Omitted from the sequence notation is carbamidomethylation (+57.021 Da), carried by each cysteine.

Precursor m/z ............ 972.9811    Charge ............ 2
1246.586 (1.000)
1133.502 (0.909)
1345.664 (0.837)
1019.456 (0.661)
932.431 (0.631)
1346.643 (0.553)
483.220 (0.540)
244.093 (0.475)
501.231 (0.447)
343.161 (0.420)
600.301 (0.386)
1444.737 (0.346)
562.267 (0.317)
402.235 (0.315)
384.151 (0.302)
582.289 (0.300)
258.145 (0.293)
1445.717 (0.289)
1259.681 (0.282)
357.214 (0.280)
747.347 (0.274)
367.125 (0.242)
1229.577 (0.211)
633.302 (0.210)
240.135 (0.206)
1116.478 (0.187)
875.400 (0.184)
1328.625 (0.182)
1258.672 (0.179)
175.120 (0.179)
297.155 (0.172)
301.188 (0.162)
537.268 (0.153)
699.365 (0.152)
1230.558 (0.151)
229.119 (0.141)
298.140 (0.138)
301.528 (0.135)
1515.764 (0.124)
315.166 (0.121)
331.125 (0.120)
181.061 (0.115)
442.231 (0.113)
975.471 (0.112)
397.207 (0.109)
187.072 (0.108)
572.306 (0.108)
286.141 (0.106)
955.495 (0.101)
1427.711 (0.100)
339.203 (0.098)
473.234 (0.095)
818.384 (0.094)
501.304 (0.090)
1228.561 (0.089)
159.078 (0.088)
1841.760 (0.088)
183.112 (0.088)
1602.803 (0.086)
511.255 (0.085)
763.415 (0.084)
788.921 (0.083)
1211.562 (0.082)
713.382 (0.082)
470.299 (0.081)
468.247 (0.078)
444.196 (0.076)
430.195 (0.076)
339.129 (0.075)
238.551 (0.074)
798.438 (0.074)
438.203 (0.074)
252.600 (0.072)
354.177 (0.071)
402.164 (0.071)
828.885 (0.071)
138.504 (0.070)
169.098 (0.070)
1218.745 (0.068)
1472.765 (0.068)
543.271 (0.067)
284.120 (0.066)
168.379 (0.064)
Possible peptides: {"GGEVSAVVLNSGGANACTGPK": "near certain, 99%"}
PTMs: only the fixed ones
Chemical formula: C79H133N25O30S
Precursor error: +5.4 ppm
Explained intensity: 65%
Bonds covered: 16 of 20
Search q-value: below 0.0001
Species: Streptomyces peucetius
Precursor neutral mass: 1943.948 Da
Residues the ladder does not order: G1-E3, G19-K21
Interpreted peaks: y13 = 1246.586; y12 = 1133.502; y14 = 1345.664; y11 = 1019.456; y10 = 932.431; b6-H2O = 483.220; b3 = 244.093; b6 = 501.231; b4 = 343.161; b7 = 600.301; y15 = 1444.737; y5 = 562.267; y4 = 402.235; b7-H2O = 582.289; int. VSA = 258.145; int. VSAV = 357.214; y7 = 747.347; y6 = 633.302; int. VSA-H2O = 240.135; y12-NH3 = 1116.478; y9 = 875.400; y14-NH3 = 1328.625; y3 = 301.188; b8 = 699.365; int. EV = 229.119; y16 = 1515.764; a4 = 315.166; int. GE = 187.072; a7 = 572.306; int. GEV = 286.141; y15-NH3 = 1427.711; a6 = 473.234; y8 = 818.384; int. SA = 159.078; y17 = 1602.803; b5 = 430.195

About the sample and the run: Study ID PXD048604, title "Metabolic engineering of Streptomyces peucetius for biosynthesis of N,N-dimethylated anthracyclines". The sample was obtained from Streptomyces peucetius subsp. caesius. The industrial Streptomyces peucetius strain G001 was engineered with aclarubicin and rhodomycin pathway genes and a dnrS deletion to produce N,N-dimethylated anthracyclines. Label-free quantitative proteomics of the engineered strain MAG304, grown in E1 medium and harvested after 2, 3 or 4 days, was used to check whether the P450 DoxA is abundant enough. For digestion, trypsin was used. Fragmentation by HCD; spectra measured on Q Exactive HF.